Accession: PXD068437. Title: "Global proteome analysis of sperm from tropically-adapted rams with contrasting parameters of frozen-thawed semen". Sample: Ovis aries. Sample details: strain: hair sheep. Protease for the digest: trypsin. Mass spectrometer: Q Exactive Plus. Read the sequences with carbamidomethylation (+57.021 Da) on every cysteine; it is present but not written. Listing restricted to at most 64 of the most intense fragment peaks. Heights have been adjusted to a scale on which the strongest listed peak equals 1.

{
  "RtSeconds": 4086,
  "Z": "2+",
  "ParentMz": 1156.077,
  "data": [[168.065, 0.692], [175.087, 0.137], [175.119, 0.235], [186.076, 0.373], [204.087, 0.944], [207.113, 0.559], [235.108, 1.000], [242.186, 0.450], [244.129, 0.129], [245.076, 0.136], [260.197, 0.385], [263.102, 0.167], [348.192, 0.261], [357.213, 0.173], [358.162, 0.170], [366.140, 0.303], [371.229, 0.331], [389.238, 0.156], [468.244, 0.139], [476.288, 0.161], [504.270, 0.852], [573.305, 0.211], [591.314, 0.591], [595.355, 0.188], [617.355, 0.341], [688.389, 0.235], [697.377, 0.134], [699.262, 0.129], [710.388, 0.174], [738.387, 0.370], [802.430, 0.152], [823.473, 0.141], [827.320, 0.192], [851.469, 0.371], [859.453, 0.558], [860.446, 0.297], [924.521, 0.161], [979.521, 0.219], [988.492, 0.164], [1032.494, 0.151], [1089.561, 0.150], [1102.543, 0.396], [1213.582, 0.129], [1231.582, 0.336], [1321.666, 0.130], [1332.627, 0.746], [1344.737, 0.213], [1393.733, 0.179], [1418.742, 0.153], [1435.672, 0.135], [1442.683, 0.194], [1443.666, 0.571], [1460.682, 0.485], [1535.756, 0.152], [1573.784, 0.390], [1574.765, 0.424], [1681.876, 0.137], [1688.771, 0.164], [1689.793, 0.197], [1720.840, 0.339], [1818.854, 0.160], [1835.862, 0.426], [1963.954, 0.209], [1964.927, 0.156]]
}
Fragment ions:
y2 260.197
y3 389.238
y4 504.270
y5 617.355
y6 688.389
y7 802.430
y8 859.453
y9 988.492
y10 1102.543
y11 1231.582
y12 1332.627
y13 1460.682
y14 1573.784
y15 1720.840
y16 1835.862
y17 1963.954
b2 235.108
b3 348.192
b4 476.288
b5 591.314
b6 738.387
b7 851.469
b8 979.521
y2-H2O 242.186
y3-H2O 371.229
y11-H2O 1213.582
y13-H2O 1442.683
y13-NH3 1443.666
y16-NH3 1818.854
b5-H2O 573.305
b12-NH3 1435.672
a2 207.113
a6 710.388
a7 823.473
int. KD 244.129
int. DE 245.076
int. DF 263.102
int. LKD 357.213
int. IDE 358.162
Proposed sequence: AYLKDFLQTENEGNAIDELK (confidence 99%)
Modified residues: none; Formula: C102H159N25O36; Calculated monoisotopic mass: 2310.1380 Da; Explained intensity: 68%; Protein's organism: Ovis aries; Residues whose order the peaks leave open: A1-Y2, L19-K20